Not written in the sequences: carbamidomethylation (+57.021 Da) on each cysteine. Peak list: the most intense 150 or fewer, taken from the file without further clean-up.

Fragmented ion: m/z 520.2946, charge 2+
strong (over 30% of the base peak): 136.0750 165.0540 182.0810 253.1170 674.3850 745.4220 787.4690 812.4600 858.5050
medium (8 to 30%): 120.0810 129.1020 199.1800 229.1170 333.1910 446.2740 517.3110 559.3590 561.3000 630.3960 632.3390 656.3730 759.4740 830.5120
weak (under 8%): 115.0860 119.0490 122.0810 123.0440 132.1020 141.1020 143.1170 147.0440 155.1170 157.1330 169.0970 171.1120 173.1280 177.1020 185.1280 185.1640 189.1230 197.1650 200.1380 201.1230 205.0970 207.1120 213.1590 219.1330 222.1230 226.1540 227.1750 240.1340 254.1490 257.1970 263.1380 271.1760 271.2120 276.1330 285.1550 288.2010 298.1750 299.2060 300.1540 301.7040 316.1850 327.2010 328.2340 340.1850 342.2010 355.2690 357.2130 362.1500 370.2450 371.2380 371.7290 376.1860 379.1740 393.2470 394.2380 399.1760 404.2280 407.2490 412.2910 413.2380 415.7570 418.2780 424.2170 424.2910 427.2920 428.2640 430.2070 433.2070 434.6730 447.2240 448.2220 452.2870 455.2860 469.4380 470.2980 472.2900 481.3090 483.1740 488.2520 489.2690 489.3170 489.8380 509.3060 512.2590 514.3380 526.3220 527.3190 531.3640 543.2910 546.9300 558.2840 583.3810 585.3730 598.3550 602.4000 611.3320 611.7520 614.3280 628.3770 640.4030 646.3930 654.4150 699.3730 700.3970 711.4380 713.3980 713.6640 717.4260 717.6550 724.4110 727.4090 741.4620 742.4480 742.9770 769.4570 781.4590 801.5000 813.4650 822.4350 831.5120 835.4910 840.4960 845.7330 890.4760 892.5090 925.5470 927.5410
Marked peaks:
  182.0810 y1
  253.1170 y2
  835.4910 y7
  892.5090 y8
  205.0970 b2
  333.1910 b3
  446.2740 b4
  559.3590 b5
  674.3850 b6
  787.4690 b7
  394.2380 b7 2+
  858.5050 b8
  428.2640 b4-H2O
  271.1760 b5-H2O 2+
  656.3730 b6-H2O
  769.4570 b7-H2O
  840.4960 b8-H2O
  177.1020 a2
  418.2780 a4
  531.3640 a5
  646.3930 a6
  759.4740 a7
  830.5120 a8
  157.1330 internal LA-CO
  185.1280 internal LA
  199.1800 internal LI-CO
  201.1230 internal ID-CO
  227.1750 internal LI
  229.1170 internal ID
  299.2060 internal GKL
  300.1540 internal DLA
  342.2010 internal LID
  355.2690 internal KLI
  412.2910 internal GKLI
  413.2380 internal IDLA
  455.2860 internal LIDL
  470.2980 internal KLID
  120.0810 F immonium
  136.0750 Y immonium
  831.5120 a8 13C
Peptide: FGKLIDLAY (almost certain)
PTMs: none
Molecular formula: C51H78N10O13
Theoretical neutral mass: 1038.5750 Da
Precursor error: -0.3 ppm
Intensity explained: 58%
Backbone bonds with an ion: 8 of 8
Precursor neutral mass: 1038.575 Da
Order not fixed by the main ion series: none

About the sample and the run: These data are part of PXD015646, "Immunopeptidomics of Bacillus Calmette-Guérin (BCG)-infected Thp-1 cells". The sample: organism: Homo sapiens infected with Mycobacterium bovis BCG; strain: THP-1; material: macrophage-like cells (PMA-differentiated); treatment: infection with BCG-GFP; extract: HLA class I-bound peptides (W6/32 immunoprecipitation); fraction: pooled odd HPLC fractions. These peptides were analyzed without prior protease digestion. Measured on Orbitrap Fusion Lumos.